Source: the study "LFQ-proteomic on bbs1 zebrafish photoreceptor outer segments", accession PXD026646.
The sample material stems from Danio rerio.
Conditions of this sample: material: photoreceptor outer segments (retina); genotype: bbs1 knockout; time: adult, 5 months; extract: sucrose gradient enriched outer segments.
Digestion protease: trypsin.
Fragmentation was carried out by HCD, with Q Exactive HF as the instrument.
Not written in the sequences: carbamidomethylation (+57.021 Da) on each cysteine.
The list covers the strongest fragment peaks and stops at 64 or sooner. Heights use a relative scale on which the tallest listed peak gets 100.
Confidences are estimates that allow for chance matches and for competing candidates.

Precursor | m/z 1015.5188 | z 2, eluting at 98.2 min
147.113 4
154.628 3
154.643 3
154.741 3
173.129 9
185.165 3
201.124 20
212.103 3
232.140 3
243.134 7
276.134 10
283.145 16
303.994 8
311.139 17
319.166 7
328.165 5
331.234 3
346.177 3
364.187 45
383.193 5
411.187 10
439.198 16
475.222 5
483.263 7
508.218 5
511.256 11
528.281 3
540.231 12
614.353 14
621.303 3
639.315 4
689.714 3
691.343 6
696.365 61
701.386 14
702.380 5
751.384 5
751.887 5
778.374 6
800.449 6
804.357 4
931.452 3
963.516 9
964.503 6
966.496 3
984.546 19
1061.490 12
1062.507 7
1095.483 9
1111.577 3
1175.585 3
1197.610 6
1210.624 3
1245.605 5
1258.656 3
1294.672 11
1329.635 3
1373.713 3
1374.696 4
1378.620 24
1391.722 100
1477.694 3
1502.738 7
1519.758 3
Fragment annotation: y1 at 147.113, y3 at 331.234, y6 at 614.353, y7 at 701.386, y8 at 800.449, y9 at 963.516, y11 at 1197.610, y12 at 1294.672, y13 at 1391.722, y13²⁺ at 696.365, b2 at 201.124, b3 at 364.187, b4 at 511.256, b5 at 639.315, y13-H2O at 1373.713, y13-NH3 at 1374.696, y14-H2O²⁺ at 751.384, y14-NH3²⁺ at 751.887, b3-H2O at 346.177, b5-H2O at 621.303, a2 at 173.129, a4 at 483.263, int. FQ at 276.134, int. YF-CO at 283.145, int. YF at 311.139, int. YFQ at 439.198, int. PPSFYV at 691.343
Leading candidate: SIYFQPPSFYVSPADLAK [high, 99%]
Modified residues: none
Precursor error: +1.7 ppm
Backbone bonds with an ion: 12 of 17
Organism: Danio rerio